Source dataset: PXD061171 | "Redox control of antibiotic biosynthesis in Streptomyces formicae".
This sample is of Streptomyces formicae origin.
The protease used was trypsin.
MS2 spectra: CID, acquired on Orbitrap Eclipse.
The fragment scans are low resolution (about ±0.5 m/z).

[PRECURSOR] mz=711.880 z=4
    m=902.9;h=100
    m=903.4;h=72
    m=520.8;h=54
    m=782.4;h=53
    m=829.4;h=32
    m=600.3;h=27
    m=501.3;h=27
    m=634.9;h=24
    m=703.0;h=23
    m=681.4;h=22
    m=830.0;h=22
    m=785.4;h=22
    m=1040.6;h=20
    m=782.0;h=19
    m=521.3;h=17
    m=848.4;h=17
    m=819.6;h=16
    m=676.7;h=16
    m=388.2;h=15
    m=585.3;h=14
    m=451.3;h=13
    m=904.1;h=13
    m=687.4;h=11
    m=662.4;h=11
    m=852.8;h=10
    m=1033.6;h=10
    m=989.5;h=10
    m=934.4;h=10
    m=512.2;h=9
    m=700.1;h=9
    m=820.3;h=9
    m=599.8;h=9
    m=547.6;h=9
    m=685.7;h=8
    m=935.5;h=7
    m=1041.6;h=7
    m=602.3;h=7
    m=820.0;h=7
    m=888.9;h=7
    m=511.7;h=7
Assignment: (+304.21)-ALVLSN(+0.98)GHC(+57.02)LETGFPSAGQVIVNR
Confidence: medium
Not ruled out: n/a
Fragment ions: y3 = 388.2, y4 = 501.3, y10++ = 520.8, y5 = 600.3, b10++ = 685.7, y7 = 785.4, b13++ = 829.4, b14++ = 902.9, y10 = 1040.6, y10 iso1 = 1041.6